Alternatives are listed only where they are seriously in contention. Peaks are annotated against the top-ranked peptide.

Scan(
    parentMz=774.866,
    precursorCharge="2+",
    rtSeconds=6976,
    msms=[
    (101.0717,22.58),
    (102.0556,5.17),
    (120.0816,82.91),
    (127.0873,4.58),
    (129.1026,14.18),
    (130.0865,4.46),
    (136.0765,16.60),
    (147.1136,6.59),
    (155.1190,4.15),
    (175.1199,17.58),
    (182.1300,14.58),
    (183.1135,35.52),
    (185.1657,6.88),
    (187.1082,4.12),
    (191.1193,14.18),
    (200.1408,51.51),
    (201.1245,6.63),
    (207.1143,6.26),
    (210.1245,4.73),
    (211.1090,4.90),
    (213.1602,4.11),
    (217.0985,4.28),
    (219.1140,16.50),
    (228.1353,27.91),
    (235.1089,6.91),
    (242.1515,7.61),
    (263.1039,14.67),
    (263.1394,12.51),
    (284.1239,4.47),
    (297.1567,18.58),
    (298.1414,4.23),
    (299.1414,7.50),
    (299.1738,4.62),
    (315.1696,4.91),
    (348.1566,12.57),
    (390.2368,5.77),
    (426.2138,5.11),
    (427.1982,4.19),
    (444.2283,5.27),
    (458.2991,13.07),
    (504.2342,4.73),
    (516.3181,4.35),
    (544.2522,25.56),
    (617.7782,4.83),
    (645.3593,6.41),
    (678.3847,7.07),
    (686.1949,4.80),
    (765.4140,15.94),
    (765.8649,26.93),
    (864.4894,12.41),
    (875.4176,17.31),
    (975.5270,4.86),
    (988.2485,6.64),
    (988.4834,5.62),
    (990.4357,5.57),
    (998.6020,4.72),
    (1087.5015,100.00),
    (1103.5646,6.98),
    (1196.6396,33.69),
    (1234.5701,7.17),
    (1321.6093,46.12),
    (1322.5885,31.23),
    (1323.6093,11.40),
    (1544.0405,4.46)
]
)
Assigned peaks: 175.1199 (y(1)), 516.3181 (y(4)), 645.3593 (y(5)), 875.4176 (y(7)), 990.4357 (y(8)), 1087.5015 (y(9)), 544.2522 (y(9) 2+), 1234.5701 (y(10)), 617.7782 (y(10) 2+), 1321.6093 (y(11)), 228.1353 (b(2)), 315.1696 (b(3)), 210.1245 (b(2)-H2O), 211.1090 (b(2)-NH3), 297.1567 (b(3)-H2O), 298.1414 (b(3)-NH3), 444.2283 (b(4)-H2O), 101.0717 (a(1)), 200.1408 (a(2)), 765.8649 (p-H2O 2+), 185.1657 (internal IV-CO), 187.1082 (internal VS), 207.1143 (internal SF-CO), 213.1602 (internal IV), 217.0985 (internal SF-H2O), 235.1089 (internal SF), 102.0556 (imm E), 120.0816 (imm F)
Interpretation: QVSFPDDDEEIVR, 99%
Molecular formula: C66H101N17O26 | Bond coverage: 8 of 12 | Protein's organism: Homo sapiens | Observed mass: 1547.717 Da | Stretches of unproven order: Q1-V2, E10-V12

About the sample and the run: The biological material was derived from Homo sapiens. Digestion of the proteins employed trypsin. Fragmentation mode: HCD.